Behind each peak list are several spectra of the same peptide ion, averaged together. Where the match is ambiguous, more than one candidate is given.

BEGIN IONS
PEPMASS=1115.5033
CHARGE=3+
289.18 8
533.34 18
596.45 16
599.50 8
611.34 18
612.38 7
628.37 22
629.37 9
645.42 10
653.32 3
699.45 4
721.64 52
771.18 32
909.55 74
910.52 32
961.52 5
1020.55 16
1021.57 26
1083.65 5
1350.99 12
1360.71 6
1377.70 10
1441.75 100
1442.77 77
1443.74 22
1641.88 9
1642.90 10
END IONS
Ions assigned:
- y5+, 596.45
- y8+ +PSE, 909.55
- y10++ +C[Carbamidomethyl]Q, 599.50
- y12+ +PF, 1441.75
- y12++, 721.64
- y14+ +SL, 1641.88
- y22++, 1350.99
- b6+, 645.42
- b12+, 1377.70
- b13++ +Y, 771.18
- y9-NH3+, 1020.55
- b6-NH3+, 628.37
- b10-NH3+, 1083.65
- b12-NH3+, 1360.71
- b6-NH3+ isotope, 629.37
- y8+ isotope, 910.52
- y12+ isotope, 1442.77
- y14+ isotope, 1642.90
Best candidate: VGPYNNPQETYNYYSLPFC[Carbamidomethyl]QPSENPTHK, highly likely, 90%
Modifications: carbamidomethylation on C19; Chemical formula: C150H210N38O48S; Matched intensity: 82%; Backbone bonds with an ion: 8 of 27; Order taken from the database: V1-N6, P7-N12, S15-L16, P17-F18, C19-Q20, P21-E23, N24-K28

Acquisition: This one is from Zea mays. For these spectra the fragmentation method was HCD. Low-resolution MS/MS; allow 0.5 m/z on fragment masses.